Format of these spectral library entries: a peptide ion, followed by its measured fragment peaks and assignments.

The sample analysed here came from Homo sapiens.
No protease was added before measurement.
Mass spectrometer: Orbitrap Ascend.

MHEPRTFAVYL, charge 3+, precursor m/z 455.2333
(110.071 38) imm. H
(119.049 32)
(120.999 26)
(121.007 31)
(121.014 34)
(121.021 45)
(121.045 48)
(121.053 39)
(121.060 31)
(121.083 20)
(125.060 29)
(132.102 134) y_1
(133.086 53)
(136.076 570) imm. Y
(155.071 31)
(173.081 16)
(177.087 24)
(183.149 37)
(201.123 19)
(209.092 38)
(226.119 41)
(239.149 65)
(245.187 32)
(252.081 30)
(254.150 28)
(269.107 125) b_2
(272.161 24)
(295.165 88) y_2
(298.140 51)
(315.167 59)
(398.150 50) b_3
(401.194 26)
(419.171 20)
(420.212 37)
(436.218 17)
(437.160 21)
(446.228 30)
(450.213 28) b_7(2+)
(462.235 31)
(465.245 27)
(479.227 18)
(508.295 35)
(551.294 39)
(564.315 21)
(573.314 64) int PRTFA
(576.324 18)
(589.827 35)
(644.387 41)
(646.367 18)
(647.349 103)
(664.379 55)
(665.371 53)
(672.384 70) int PRTFAV
(702.360 33)
(801.428 66)
(899.427 26) b_7
(925.468 65)
(928.404 22)
(938.486 75)
(942.460 137) a_8
(970.457 999) b_8
(1041.530 209) a_9
(1069.527 755) b_9
(1232.586 47) b_10
Match probability: 0.99

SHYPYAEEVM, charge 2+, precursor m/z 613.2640
(110.071 34) imm. H
(120.081 68)
(132.102 41)
(133.032 95)
(136.076 99) imm. Y
(150.059 167) y_1
(173.093 27) int AE-CO
(175.119 22)
(182.081 23)
(183.113 26)
(195.088 26)
(201.088 37) int AE
(201.124 52)
(225.099 63) b_2
(231.171 50)
(235.145 64)
(241.082 38) int EE-H2O
(249.100 24)
(249.127 81) y_2
(259.092 32) int EE
(330.130 24) int AEE
(340.674 23)
(355.070 22)
(360.160 28) b_6(2+)
(388.162 192) b_3
(424.682 32) b_7(2+)
(425.728 23)
(451.768 27)
(461.204 74) int PYAE
(489.204 27) b_8(2+)
(499.276 79)
(507.165 23)
(550.251 26)
(562.252 32)
(581.267 38)
(585.278 26)
(590.248 100) int PYAEE
(595.787 23)
(603.753 29)
(624.271 32)
(648.279 78) b_5
(680.338 237)
(690.362 26)
(701.368 33)
(707.378 25)
(711.132 34)
(713.126 42)
(715.129 73)
(719.314 171) b_6
(753.310 64)
(779.406 149)
(801.414 77)
(806.454 67)
(830.347 47) b_7-H2O
(848.355 289) b_7
(910.505 41)
(919.539 145)
(949.407 59) a_8
(959.389 33) b_8-H2O
(964.470 81)
(977.401 999) b_8
(1032.612 34)
(1064.699 29)
(1076.469 227) b_9
Match probability: 0.99

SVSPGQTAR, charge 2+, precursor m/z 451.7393
(110.071 47)
(112.051 23)
(114.091 15)
(125.333 12)
(128.169 12)
(129.102 44)
(136.062 15)
(157.097 55) int SP-CO
(159.113 472) a_2
(163.330 14)
(164.816 12)
(167.082 16) int SP-H2O
(175.119 37) y_1
(181.108 31)
(185.092 29) int SP
(187.108 96) b_2
(200.140 18)
(201.124 15)
(209.003 24)
(209.104 80)
(224.103 25)
(224.577 14)
(227.015 34)
(227.032 14)
(240.749 17)
(245.982 15)
(256.131 24) b_3-H2O
(274.141 46) b_3
(284.161 20) int VSP
(347.204 55) y_3
(349.682 27) y_7-H2O(2+)
(355.603 19)
(442.743 21)
(443.238 29)
(475.262 59) y_4
(502.273 52)
(532.284 288) y_5
(601.346 28)
(608.353 82)
(629.337 999) y_6
(673.373 24)
(695.385 115)
(700.401 50)
(710.335 21)
(715.267 22)
(716.370 932) y_7
(766.424 96)
(773.377 68)
(774.394 30)
Match probability: 0.99

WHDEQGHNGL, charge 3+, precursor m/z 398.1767
(110.071 965) imm. H
(132.102 174) y_1
(133.086 153)
(136.076 418)
(157.097 213)
(159.092 413) imm. W
(170.060 986)
(175.119 154)
(178.062 132)
(184.073 521)
(195.088 497)
(217.107 231)
(253.093 280)
(259.123 151)
(262.100 191)
(263.154 380)
(276.098 181)
(309.132 230) int GHN
(318.117 130)
(324.146 924) b_2
(345.154 244)
(366.151 198) int GHNG
(367.196 948)
(381.176 449)
(411.247 145)
(422.147 274)
(439.172 276) b_3
(445.682 200) b_7(2+)
(462.211 128)
(485.676 130)
(497.247 385) y_5
(505.681 135)
(510.315 189)
(513.697 200)
(551.191 139)
(557.241 136)
(567.224 136)
(568.215 382) b_4
(585.242 165)
(609.385 126)
(610.387 341)
(613.231 300)
(659.256 166)
(707.440 480)
(736.272 161) b_6-NH3
(738.282 154)
(753.296 124) b_6
(823.491 250)
(828.311 275)
(840.303 170)
(845.338 387)
(858.315 204)
(862.362 189)
(873.329 412) b_7-NH3
(875.340 286)
(953.357 279)
(987.374 405) b_8-NH3
(1004.398 355) b_8
(1009.352 614)
(1021.629 480)
(1027.369 774)
(1044.392 999) b_9-NH3
(1061.421 334) b_9
(1089.490 144)
Match probability: 0.99